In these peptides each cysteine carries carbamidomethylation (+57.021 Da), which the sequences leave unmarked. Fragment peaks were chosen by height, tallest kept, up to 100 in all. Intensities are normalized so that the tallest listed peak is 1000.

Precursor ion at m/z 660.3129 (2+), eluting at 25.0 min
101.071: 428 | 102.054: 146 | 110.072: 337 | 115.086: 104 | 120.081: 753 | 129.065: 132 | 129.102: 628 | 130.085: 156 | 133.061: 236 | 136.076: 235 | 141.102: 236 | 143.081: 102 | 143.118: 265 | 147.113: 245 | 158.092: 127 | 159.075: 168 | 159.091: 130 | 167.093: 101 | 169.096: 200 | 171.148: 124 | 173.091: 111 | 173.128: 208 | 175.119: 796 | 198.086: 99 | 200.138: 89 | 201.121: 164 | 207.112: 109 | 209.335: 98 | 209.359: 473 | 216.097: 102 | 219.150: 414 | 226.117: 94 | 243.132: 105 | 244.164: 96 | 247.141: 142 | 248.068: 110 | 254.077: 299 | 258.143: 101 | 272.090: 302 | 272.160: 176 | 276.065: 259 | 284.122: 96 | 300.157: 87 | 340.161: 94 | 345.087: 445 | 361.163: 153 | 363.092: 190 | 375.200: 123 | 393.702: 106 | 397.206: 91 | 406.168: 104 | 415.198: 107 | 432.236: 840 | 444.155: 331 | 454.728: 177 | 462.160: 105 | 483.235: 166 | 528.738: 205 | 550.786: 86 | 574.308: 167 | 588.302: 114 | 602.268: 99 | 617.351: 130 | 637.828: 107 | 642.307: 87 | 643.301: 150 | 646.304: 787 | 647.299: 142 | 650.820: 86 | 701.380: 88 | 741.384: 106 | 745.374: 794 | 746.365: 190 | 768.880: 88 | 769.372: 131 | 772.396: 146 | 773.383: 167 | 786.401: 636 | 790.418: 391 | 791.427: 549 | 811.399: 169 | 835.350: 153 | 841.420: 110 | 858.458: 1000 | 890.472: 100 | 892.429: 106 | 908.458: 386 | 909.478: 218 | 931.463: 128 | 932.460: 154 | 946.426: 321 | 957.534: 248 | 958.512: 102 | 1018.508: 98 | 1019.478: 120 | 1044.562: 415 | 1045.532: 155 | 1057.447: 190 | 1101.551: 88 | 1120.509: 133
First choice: DCSVLVYNGHR
Probability correct: 0.99
Modified residues: only the fixed ones | Error: +1.8 ppm | Share of listed intensity explained: 29% | Residues the ladder does not order: D1-C2, N8-H10
Peak annotations: 110.072 imm. H; 136.076 imm. Y; 158.092 y1-NH3; 175.119 y1; 248.068 a2; 276.065 b2; 345.087 b3-H2O; 363.092 b3; 444.155 b4-H2O; 462.160 b4; 483.235 y4; 646.304 y5; 745.374 y6; 841.420 y7-NH3; 858.458 y7; 957.534 y8; 1044.562 y9

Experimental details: The sample is from Toxoplasma gondii GT1. Sample conditions: material: tachyzoites. The proteins were cleaved with trypsin. The data come from Q Exactive.